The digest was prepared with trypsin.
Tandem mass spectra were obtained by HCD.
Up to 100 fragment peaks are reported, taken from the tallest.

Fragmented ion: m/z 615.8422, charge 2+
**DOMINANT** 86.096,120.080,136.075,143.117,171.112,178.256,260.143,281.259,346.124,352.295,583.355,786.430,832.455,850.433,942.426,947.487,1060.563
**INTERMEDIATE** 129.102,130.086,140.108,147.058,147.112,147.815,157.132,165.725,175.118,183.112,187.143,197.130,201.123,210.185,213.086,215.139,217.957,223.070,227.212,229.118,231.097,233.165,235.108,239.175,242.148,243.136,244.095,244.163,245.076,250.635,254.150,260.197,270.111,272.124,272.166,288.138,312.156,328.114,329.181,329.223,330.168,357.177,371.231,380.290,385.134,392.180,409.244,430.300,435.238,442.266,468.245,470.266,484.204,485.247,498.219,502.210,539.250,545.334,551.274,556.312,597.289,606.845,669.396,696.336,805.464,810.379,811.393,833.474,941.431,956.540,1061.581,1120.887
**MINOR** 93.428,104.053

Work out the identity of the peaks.
y1 147.11 | y3 409.24 | y4 556.31 | y5 669.40 | y6 832.46 | y7 947.49 | y8 1060.56 | b2 171.11 | y1-H2O 129.10 | y1-NH3 130.09 | a2 143.12 | LDY internal 392.18 | DYLF internal 539.25 | immonium L/I 86.10 | immonium F 120.08 | immonium Y 136.08

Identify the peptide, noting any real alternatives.
1. GLLDYLFYVK	high